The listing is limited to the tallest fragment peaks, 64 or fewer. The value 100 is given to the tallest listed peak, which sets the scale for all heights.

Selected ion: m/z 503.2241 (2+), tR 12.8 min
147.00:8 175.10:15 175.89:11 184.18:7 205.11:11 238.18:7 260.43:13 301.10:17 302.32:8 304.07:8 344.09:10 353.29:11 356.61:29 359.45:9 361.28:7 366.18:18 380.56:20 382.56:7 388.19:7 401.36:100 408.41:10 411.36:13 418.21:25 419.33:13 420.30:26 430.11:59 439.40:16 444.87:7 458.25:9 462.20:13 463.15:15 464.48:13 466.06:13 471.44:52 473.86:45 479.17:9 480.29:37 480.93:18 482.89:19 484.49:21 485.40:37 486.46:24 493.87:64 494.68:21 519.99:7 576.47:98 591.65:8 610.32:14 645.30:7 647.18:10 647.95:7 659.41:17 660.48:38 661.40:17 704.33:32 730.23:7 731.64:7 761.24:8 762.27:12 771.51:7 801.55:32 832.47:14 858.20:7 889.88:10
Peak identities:
175.10	y1 +R
304.07	y2 +E
361.28	y3 +G
418.21	y4 +G
576.47	y6 +AS
647.18	y7 +A
704.33	y8 +G
801.55	y9 +P
401.36	y9^2
205.11	b2 +M[+15.9949]G
430.11	b5 +PGA
645.30	b8 +ASG
493.87	precursor-H2O^2
Sequences that fit:
* M[+15.9949]GPGAASGGER (prob. 99%)
Modifications: oxidation on M1
Calculated mass: 1004.4345 Da
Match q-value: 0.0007
Residues the ladder does not order: M1-G2, A6-S7

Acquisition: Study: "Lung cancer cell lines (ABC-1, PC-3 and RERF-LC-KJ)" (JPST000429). Derived from Homo sapiens. Recorded for this sample: strain: RERF-LC-KJ; material: cells; health: lung adenocarcinoma. The protease here was trypsin. Spectra from LTQ Orbitrap, fragmentation method CID. Fragments were measured at unit resolution, so match them within 0.5 m/z.